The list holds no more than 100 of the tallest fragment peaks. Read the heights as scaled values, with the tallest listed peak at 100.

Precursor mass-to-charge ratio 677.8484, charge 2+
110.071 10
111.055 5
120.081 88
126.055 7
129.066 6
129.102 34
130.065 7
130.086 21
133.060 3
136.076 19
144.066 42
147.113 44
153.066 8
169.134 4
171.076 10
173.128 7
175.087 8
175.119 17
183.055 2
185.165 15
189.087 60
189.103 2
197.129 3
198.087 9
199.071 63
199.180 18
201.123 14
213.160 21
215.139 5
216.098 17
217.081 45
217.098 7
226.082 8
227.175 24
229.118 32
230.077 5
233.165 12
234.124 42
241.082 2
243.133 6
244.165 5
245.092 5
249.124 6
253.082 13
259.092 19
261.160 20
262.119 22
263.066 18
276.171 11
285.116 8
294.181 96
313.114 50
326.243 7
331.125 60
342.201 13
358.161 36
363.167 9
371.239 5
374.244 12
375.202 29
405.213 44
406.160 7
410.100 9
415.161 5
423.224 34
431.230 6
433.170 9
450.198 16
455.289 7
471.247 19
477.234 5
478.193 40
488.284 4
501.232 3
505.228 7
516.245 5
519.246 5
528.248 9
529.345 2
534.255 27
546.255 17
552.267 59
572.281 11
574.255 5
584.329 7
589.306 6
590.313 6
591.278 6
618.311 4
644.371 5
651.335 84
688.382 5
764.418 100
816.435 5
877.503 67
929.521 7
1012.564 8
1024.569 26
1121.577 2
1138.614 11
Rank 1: DTNFLIVEEFK
Assignment confidence: 0.99
PTMs: none
Chemical formula: C63H95N13O20
Monoisotopic mass: 1353.6816 Da
Precursor error: +0.5 ppm
Bond coverage: 9 of 10
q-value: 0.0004
Source protein: Uncharacterized protein LOC118263972 (LOC118263972, A0A9R0EGC4)
Residues: 279-289
Protein's organism: Spodoptera frugiperda
Measured neutral mass: 1353.682 Da
Order taken from the database: D1-T2
Interpreted peaks: 764.418 [y6], 294.181 [y2], 120.081 [immonium F], 651.335 [y5], 877.503 [y7], 199.071 [b2-H2O], 331.125 [b3], 189.087 [a2], 552.267 [y4], 313.114 [b3-H2O], 217.081 [b2], 147.113 [y1], 405.213 [y3-H2O], 234.124 [NF-CO internal], 478.193 [b4], 358.161 [VEE internal], 423.224 [y3], 129.102 [y1-H2O], 229.118 [VE internal], 375.202 [NFL internal], 534.255 [y4-H2O], 1024.569 [y8], 227.175 [LI internal], 262.119 [NF internal], 213.160 [IV internal], 130.086 [y1-NH3], 261.160 [FL internal], 259.092 [EE internal], 471.247 [IVEE internal], 199.180 [LI-CO internal], 216.098 [TN internal], 450.198 [a4], 185.165 [IV-CO internal], 201.123 [VE-CO internal], 342.201 [IVE internal], 233.165 [FL-CO internal], 374.244 [FLI internal], 276.171 [y2-H2O], 1138.614 [y9], 198.087 [TN-H2O internal], 363.167 [TNF internal], 326.243 [LIV internal], 455.289 [LIVE internal], 406.160 [EEF internal], 505.228 [VEEF internal], 591.278 [b5], 574.255 [b5-NH3], 488.284 [NFLI internal], 241.082 [EE-H2O internal]

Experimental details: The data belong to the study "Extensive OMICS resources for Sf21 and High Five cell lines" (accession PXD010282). Organisms in this study: Spodoptera frugiperda and Trichoplusia ni. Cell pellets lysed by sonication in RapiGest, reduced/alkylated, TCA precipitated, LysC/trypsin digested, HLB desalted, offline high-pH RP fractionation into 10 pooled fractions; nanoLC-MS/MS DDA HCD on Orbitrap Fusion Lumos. Experimental condition: strain: Sf21; material: cells; extract: tryptic peptides, high pH reversed-phase prefractionated; method: MaxQuant Andromeda peak list, HCD FTMS. Proteins were subjected to digestion with trypsin. Charge deconvolution was applied to those fragments whose charge was readable.